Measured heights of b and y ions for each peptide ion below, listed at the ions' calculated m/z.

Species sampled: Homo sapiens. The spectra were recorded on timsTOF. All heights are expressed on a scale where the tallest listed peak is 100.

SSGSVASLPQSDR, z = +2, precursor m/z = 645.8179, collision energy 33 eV
[319.125, 40] (b4)
[489.230, 9] (b6)
[505.237, 38] (y4)
[576.262, 20] (b7)
[602.289, 100] (y5)
[689.346, 25] (b8)
[715.373, 49] (y6)
[802.405, 83] (y7)
[873.442, 67] (y8)
[972.511, 27] (y9)
[1059.543, 22] (y10)

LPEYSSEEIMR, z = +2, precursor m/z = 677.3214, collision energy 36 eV
[306.159, 51] (y2)
[340.187, 32] (b3)
[419.243, 26] (y3)
[503.250, 29] (b4)
[548.286, 33] (y4)
[590.282, 25] (b5)
[677.314, 35] (b6)
[677.329, 100] (y5)
[764.361, 36] (y6)
[851.393, 26] (y7)
[1014.456, 40] (y8)
[1143.499, 33] (y9)
[1240.551, 17] (y10)

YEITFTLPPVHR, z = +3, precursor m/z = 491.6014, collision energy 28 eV
[293.113, 49] (b2)
[303.180, 51] (y5++)
[312.178, 23] (y2)
[406.197, 28] (b3)
[411.246, 14] (y3)
[508.299, 100] (y4)
[605.352, 85] (y5)
[718.436, 30] (y6)
[755.361, 32] (b6)
[819.484, 23] (y7)
[966.552, 13] (y8)

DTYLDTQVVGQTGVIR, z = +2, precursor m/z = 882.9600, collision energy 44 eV
[288.203, 45] (y2)
[380.145, 29] (b3)
[387.271, 33] (y3)
[444.293, 53] (y4)
[493.229, 46] (b4)
[545.341, 18] (y5)
[608.256, 40] (b5)
[673.399, 46] (y6)
[709.304, 21] (b6)
[730.421, 76] (y7)
[829.489, 100] (y8)
[837.362, 34] (b7)
[928.557, 49] (y9)
[936.431, 38] (b8)
[1035.499, 42] (b9)
[1056.616, 29] (y10)
[1157.664, 5] (y11)
[1272.691, 24] (y12)
[1385.775, 22] (y13)

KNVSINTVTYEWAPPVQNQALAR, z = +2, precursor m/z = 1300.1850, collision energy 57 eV
[542.330, 100] (b5)
[957.536, 71] (b9)
[1093.611, 53] (y10)
[1164.648, 89] (y11)
[1506.759, 27] (b13)

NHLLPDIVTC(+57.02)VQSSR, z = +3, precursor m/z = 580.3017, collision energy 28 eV
[252.109, 27] (b2)
[349.183, 60] (y3)
[365.193, 24] (b3)
[451.758, 63] (b8++)
[468.732, 5] (y8++)
[477.242, 57] (y4)
[478.277, 60] (b4)
[502.282, 37] (b9++)
[576.310, 28] (y5)
[631.314, 42] (y11++)
[690.357, 62] (b6)
[736.341, 51] (y6)
[739.377, 6] (b13++)
[803.441, 69] (b7)
[837.388, 100] (y7)
[902.509, 31] (b8)
[936.457, 12] (y8)
[1003.557, 51] (b9)

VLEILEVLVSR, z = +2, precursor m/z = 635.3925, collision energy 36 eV
[342.202, 56] (b3)
[361.219, 72] (y3)
[455.286, 83] (b4)
[474.303, 91] (y4)
[568.370, 36] (b5)
[573.372, 68] (y5)
[697.413, 80] (b6)
[702.414, 100] (y6)
[815.499, 62] (y7)
[928.583, 31] (y8)
[1057.625, 86] (y9)

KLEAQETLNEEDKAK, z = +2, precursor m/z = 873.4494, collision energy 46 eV
[346.245, 38] (y3)
[371.229, 92] (b3)
[570.325, 96] (b5)
[699.367, 79] (b6)
[800.415, 100] (b7)
[833.400, 99] (y7)
[946.484, 54] (y8)
[1304.633, 15] (y11)
[1375.670, 93] (y12)
[1504.713, 69] (y13)

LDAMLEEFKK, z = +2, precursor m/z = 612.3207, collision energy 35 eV
[300.155, 63] (b3)
[793.445, 100] (y6)
[949.434, 61] (b8)
[995.523, 31] (y8)
[1110.550, 33] (y9)

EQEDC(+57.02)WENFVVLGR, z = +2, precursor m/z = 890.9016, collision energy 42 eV
[345.224, 100] (y3)
[444.293, 46] (y4)
[502.178, 49] (b4)
[543.361, 60] (y5)
[690.430, 45] (y6)
[804.473, 73] (y7)
[933.515, 37] (y8)
[1394.652, 64] (y11)
[1523.695, 47] (y12)

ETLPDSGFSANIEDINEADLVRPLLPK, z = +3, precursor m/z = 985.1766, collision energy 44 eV
[344.182, 44] (b3)
[441.234, 46] (b4)
[567.386, 100] (y5)
[643.293, 41] (b6)
[723.488, 33] (y6)
[847.383, 50] (b8)
[918.017, 98] (y16++)
[935.640, 34] (y8)
[1054.073, 34] (y19++)
[1127.608, 39] (y20++)
[1305.674, 59] (y24++)
[1477.874, 17] (y13)

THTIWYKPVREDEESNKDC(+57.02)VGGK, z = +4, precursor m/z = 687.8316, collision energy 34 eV
[261.156, 49] (y3)
[340.162, 82] (b3)
[453.246, 21] (b4)
[520.255, 56] (y5)
[547.251, 100] (y10++)
[611.772, 79] (y11++)
[635.282, 31] (y6)
[639.325, 41] (b5)
[892.934, 10] (b14++)
[909.918, 50] (y16++)
[930.483, 74] (b7)
[964.452, 17] (y9)
[973.965, 63] (y17++)
[1093.494, 45] (y10)
[1222.537, 18] (y11)

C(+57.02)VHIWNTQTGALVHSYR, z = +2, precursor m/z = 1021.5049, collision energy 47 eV
[397.165, 60] (b3)
[425.214, 90] (y3)
[510.249, 30] (b4)
[562.273, 84] (y4)
[661.342, 100] (y5)
[696.329, 89] (b5)
[774.426, 75] (y6)
[1039.478, 94] (b8)
[1131.591, 92] (y10)
[1532.760, 40] (y13)